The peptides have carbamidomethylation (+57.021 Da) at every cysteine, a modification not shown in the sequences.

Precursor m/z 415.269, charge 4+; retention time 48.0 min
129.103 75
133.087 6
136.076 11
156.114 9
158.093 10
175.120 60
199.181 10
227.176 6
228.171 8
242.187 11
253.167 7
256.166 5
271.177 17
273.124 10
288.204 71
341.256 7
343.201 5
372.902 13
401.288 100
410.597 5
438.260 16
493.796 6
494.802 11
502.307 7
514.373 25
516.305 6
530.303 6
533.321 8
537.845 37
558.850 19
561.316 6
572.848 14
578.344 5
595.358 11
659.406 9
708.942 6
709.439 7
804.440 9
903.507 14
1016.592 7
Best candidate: LKVKDLRQYLILR
ID confidence: confident
Elemental formula: C77H136N22O18 | Theoretical neutral mass: 1657.0403 Da | Intensity explained: 64% | Bonds covered: 8 of 12 | Neutral mass: 1657.047 Da
Identified fragments:
401.288  y3
288.204  y2
175.120  y1
537.845  y8^2
514.373  y4
271.177  y2-NH3
572.848  b9^2
595.358  y9^2
136.076  immonium Y
242.187  b2
199.181  internal LI-CO
158.093  y1-NH3
659.406  y10^2
228.171  internal KV
341.256  b3
709.439  y11^2 isotope
227.176  internal LI
561.316  internal LRQY
708.942  y11^2
343.201  internal VKD

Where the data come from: organism=Homo sapiens. Digestion enzyme: trypsin. Frag. method: HCD.